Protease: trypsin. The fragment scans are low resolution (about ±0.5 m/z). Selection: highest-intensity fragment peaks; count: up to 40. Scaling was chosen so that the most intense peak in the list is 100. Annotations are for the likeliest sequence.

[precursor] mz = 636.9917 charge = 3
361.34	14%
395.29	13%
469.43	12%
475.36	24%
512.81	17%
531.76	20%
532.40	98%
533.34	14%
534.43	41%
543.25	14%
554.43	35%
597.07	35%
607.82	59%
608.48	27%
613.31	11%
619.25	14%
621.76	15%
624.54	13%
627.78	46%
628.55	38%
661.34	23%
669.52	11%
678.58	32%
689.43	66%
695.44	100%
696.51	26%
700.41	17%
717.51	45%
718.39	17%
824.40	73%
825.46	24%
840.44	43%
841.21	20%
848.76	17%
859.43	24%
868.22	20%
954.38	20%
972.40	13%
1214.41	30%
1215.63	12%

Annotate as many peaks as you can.
y(2) +WR (361.34); y(3) +N (475.36); y(4) +G (532.40); y(5) +Y (695.44); y(6) +E (824.40); y(7)(2+) +I (469.43); y(8)(2+) +S (512.81); y(10)(2+) +PA (597.07); y(11)(2+) +Y (678.58); b(6) (554.43); b(7) +Y (717.51); b(12)(2+) (607.82); b(13)(2+) +Y (689.43); b(16)(2+) +GNW (868.22); y(11)-H2O(2+) (669.52); b(7)-NH3 (700.41); b(11)-H2O(2+) (534.43); y(4) 13C (533.34); y(5) 13C (696.51); b(7) 13C (718.39); y(6) 13C (825.46)

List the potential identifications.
{"VIGANVYPASIEYGNWR": "99%"}

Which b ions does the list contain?
b6, b7, b12, b13 and b16.

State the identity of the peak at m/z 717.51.
Peak m/z 717.51 -> b(7): the first 7 residues (VIGANVY), charge 1+.

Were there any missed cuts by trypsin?
Zero missed sites.